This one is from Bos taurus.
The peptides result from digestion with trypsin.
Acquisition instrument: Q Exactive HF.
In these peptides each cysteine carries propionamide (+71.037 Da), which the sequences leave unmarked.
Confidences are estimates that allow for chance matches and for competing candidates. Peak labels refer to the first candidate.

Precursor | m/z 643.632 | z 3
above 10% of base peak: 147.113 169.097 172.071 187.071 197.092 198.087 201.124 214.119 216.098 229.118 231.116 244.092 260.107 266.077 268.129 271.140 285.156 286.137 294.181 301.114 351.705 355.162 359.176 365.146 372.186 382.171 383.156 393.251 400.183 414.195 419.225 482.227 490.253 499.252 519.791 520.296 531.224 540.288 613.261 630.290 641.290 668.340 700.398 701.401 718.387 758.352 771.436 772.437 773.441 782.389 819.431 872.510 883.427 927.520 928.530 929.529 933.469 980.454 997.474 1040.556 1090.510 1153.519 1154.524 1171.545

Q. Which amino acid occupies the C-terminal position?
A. Lysine (K).

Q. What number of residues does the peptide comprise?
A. 17 residues.

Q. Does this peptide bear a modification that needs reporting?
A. Modified: yes (oxidation on M14).

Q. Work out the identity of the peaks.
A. 147.113 y1; 197.092 b2-NH3; 214.119 b2; 271.140 b3; 294.181 y2; 301.114 internal NGE; 359.176 internal VMQ; 372.186 a4; 382.171 b4-H2O; 383.156 b4-NH3; 393.251 y3; 400.183 b4; 482.227 b5-NH3; 499.252 b5; 540.288 y4; 613.261 b6-NH3; 630.290 b6; 641.290 y11-H2O++; 668.340 y5; 718.387 y6-CH4SO; 758.352 b7; 782.389 y6; 819.431 y7-CH4SO; 883.427 y7; 980.454 y8-NH3; 997.474 y8; 1153.519 y10-H2O; 1154.524 y10-NH3; 1171.545 y10

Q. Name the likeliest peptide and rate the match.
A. VNGEVMQSSNTNQM(+15.99)VFK
Assignment confidence: confident
Probable second peptide in the scan: LDQGVAPLAGTNK, charge 2, m/z 642.35; its peaks: 229.118 b2; 419.225 y4; 700.398 y7; 771.436 y8; 927.520 y10